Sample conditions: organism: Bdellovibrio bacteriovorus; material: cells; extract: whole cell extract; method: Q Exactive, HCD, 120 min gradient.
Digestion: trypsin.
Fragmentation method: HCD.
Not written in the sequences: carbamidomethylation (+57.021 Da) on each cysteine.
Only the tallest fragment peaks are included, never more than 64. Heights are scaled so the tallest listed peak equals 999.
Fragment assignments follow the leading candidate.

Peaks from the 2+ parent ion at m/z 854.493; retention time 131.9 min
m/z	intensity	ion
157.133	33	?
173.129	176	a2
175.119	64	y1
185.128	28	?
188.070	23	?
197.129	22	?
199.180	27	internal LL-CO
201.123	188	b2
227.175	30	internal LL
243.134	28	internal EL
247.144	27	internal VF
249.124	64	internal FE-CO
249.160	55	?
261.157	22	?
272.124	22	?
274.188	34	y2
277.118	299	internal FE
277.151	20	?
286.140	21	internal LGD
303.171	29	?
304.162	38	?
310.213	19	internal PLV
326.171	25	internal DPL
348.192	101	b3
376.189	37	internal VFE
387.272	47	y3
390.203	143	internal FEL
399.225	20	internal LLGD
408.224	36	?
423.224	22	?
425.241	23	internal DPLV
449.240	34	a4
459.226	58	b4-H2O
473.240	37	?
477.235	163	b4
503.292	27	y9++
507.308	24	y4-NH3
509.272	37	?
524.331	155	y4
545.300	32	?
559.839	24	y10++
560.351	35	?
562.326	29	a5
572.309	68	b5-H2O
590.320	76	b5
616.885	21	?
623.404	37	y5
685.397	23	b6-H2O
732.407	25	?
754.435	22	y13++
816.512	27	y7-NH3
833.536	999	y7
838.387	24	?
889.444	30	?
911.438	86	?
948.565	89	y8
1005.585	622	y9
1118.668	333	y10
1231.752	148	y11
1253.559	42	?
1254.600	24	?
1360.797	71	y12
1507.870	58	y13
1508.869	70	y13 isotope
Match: TVFELLGDPLVHLVR
Estimated confidence: almost certain
Modified residues: none | Molecular formula: C80H130N20O21 | Matched intensity: 86% | Backbone bonds with an ion: 12 of 14 | Neutral mass: 1706.971 Da | Order not shown by the fragments: T1-V2, P9-L10